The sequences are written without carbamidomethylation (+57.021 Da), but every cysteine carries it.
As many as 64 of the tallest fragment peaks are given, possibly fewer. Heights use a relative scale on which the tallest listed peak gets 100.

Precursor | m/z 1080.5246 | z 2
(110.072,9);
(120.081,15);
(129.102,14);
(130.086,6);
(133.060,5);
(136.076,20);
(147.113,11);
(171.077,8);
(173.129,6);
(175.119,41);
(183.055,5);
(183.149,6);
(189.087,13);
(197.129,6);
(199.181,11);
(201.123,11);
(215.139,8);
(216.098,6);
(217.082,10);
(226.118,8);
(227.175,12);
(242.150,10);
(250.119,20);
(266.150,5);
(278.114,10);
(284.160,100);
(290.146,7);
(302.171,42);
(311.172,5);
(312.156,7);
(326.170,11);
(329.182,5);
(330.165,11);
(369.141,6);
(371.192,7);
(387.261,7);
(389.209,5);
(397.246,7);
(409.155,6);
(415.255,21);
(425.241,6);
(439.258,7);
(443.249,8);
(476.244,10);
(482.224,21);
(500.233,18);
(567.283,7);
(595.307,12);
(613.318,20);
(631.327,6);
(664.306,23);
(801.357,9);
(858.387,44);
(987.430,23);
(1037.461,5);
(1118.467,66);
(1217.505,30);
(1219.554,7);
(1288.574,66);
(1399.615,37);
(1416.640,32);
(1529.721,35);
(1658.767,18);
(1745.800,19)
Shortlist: {"STIISEIQAVMEGHGMSVDR": 0.99}
Modifications: none | Calculated mass: 2159.0351 Da | Matched intensity: 74% | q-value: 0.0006 | Precursor neutral mass: 2159.035 Da | Residues the ladder does not order: S1-T2, A9-V10, G15-M16
Fragment matches:
| m/z | ion |
|---|---|
| 284.160 | b_3-H2O |
| 1118.467 | y_10 |
| 1288.574 | y_12 |
| 858.387 | y_8 |
| 302.171 | b_3 |
| 175.119 | y_1 |
| 1399.615 | y_13-NH3 |
| 1529.721 | y_14 |
| 1416.640 | y_13 |
| 664.306 | y_6 |
| 987.430 | y_9 |
| 415.255 | b_4 |
| 613.318 | b_6-H2O |
| 1745.800 | y_16 |
| 1658.767 | y_15 |
| 189.087 | b_2 |
| 227.175 | internal II |
| 199.181 | internal II-CO |
| 330.165 | internal ISE |
| 201.123 | internal IS |
| 242.150 | internal IQ |
| 217.082 | internal SE |
| 476.244 | y_4 |
| 110.072 | imm H |
| 801.357 | y_7 |
| 171.077 | b_2-H2O |
| 215.139 | internal TI |
| 443.249 | internal IISE |
| 371.192 | internal EIQ |
| 312.156 | internal ISE-H2O |
| 290.146 | y_2 |
| 387.261 | a_4 |
| 397.246 | b_4-H2O |
| 173.129 | internal IS-CO |
| 197.129 | internal TI-H2O |
| 631.327 | b_6 |
| 389.209 | y_3 |

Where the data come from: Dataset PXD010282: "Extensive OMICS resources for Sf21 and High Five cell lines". Species in the dataset: Spodoptera frugiperda and Trichoplusia ni. The sample: strain: Sf21; material: cells; extract: tryptic peptides, high pH reversed-phase prefractionated; method: MaxQuant Andromeda peak list, HCD FTMS. The peptides come from proteins digested with trypsin. The peak lists were processed by MaxQuant, which moves fragments of known charge to their 1+ m/z.